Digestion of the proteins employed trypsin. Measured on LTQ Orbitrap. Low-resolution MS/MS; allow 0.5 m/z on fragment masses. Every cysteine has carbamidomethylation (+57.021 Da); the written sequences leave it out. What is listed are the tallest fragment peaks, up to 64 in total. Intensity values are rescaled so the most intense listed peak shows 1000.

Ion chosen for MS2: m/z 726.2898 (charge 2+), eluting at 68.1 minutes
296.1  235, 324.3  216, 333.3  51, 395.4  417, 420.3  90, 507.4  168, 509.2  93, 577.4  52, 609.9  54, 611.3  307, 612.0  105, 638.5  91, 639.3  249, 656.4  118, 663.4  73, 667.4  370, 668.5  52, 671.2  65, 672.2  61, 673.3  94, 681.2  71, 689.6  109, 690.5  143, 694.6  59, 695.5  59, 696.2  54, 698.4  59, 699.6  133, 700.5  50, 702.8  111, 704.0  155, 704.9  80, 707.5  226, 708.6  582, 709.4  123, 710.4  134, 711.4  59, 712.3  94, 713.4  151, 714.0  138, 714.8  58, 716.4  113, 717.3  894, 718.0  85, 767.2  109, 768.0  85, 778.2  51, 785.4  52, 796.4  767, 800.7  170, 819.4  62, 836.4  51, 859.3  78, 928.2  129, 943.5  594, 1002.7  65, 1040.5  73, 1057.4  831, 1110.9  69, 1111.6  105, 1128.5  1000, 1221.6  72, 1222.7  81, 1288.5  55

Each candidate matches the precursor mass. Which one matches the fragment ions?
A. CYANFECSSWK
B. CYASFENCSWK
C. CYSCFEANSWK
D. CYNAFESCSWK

Answer: A, CYANFECSSWK. Number of matched b and y ions: 13 for A, 7 for B, 5 for C and 11 for D.

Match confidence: 0.99
Fragment assignments: 1128.5 = y(9), 717.3 = precursor-H2O++, 1057.4 = y(8), 796.4 = y(6), 943.5 = y(7), 395.4 = b(3), 667.4 = y(5), 639.3 = b(5)-NH3, 296.1 = a(2), 324.3 = b(2), 507.4 = y(4), 656.4 = b(5), 1111.6 = y(9)-NH3, 509.2 = b(4), 638.5 = b(5)-H2O, 420.3 = y(3), 1040.5 = y(8)-NH3, 1288.5 = b(10)-NH3, 668.5 = y(5) iso1, 785.4 = b(6), 333.3 = y(2)